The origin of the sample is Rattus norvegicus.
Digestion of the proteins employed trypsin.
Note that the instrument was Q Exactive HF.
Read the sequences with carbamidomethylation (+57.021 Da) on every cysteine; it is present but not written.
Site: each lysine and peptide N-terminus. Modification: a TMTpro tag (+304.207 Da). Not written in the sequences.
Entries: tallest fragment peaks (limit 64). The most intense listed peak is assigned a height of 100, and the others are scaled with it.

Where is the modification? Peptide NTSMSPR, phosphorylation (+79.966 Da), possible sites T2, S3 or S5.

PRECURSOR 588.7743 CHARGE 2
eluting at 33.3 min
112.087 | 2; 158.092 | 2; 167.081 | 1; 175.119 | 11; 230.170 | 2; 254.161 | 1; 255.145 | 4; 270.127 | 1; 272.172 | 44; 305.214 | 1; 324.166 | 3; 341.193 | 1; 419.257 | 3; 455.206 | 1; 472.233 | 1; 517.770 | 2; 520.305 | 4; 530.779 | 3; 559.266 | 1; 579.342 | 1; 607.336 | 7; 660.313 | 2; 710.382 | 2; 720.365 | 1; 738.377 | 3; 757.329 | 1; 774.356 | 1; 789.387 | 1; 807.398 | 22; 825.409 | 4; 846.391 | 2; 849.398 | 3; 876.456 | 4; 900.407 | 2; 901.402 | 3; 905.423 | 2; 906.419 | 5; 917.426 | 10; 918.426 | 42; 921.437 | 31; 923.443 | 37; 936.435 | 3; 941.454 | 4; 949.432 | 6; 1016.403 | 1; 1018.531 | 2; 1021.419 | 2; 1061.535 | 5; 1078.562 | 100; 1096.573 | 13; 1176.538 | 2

It sits on S5: NTSMS(ph)PR. The modification must be on S5, not on S3, to fit b(3) at 607.336 and b(4) at 738.377. With the modification on S5 there is a fit to b(2) at 520.305, b(3) at 607.336 and b(4) at 738.377; with it on T2 there is not.

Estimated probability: 0.99
Interpreted peaks: {"112.087": "immonium R-NH3", "158.092": "y(1)-NH3", "175.119": "y(1)", "254.161": "y(2)-H2O", "255.145": "y(2)-NH3", "272.172": "y(2)", "305.214": "tag ion", "341.193": "y(3)-H3PO4", "419.257": "b(1)", "472.233": "y(4)-H3PO4", "520.305": "b(2)", "559.266": "y(5)-H3PO4", "579.342": "a(3)", "607.336": "b(3)", "660.313": "y(6)-H3PO4", "710.382": "a(4)", "720.365": "b(4)-H2O", "738.377": "b(4)", "807.398": "b(5)-H3PO4", "1176.538": "parent"}